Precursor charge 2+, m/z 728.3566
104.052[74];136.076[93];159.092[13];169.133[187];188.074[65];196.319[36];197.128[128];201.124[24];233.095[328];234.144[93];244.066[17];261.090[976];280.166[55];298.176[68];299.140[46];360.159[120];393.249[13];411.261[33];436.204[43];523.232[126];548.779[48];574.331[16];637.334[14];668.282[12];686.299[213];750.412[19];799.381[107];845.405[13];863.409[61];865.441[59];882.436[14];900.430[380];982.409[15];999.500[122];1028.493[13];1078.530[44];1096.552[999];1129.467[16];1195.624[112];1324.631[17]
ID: MEVPVTIYSSDSK, 0.99
PTMs: none
Molecular formula: C63H102N14O23S
Explained intensity: 90%
Bonds covered: 9 of 12
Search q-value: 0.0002
Source protein: D-arabinitol 2-dehydrogenase (SMACR_06320, A0A8S8ZYX7)
Protein's organism: Sordaria macrospora
Observed mass: 1454.699 Da
Specificity: one end was not made by the enzyme
Stretches of unproven order: M1-E2, S10-D11, S12-K13
Matched peaks: 104.05 = imm M | 136.08 = imm Y | 169.13 = internal-VP-CO | 197.13 = internal-VP | 201.12 = internal-VT | 233.10 = a2 | 234.14 = y2 | 261.09 = b2 | 280.17 = internal-PVT-H2O | 298.18 = internal-PVT | 360.16 = b3 | 411.26 = internal-PVTI | 436.20 = y4 | 523.23 = y5 | 548.78 = y10^2 | 668.28 = y6-H2O | 686.30 = y6 | 799.38 = y7 | 900.43 = y8 | 999.50 = y9 | 1096.55 = y10 | 1195.62 = y11

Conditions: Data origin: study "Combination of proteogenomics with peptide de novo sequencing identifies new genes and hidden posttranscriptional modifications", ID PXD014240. The sample originates from Sordaria macrospora. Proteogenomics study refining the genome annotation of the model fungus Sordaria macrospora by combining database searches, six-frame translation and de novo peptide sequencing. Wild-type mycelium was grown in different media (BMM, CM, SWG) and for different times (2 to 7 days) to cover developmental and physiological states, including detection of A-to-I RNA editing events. Sample details: strain: R19027 (wild type); genotype: wild type; genome: PRJNA391581; material: mycelium; time: 7 days; medium: BMM liquid medium; method: trypsin digestion, pH 8. The digestion used trypsin.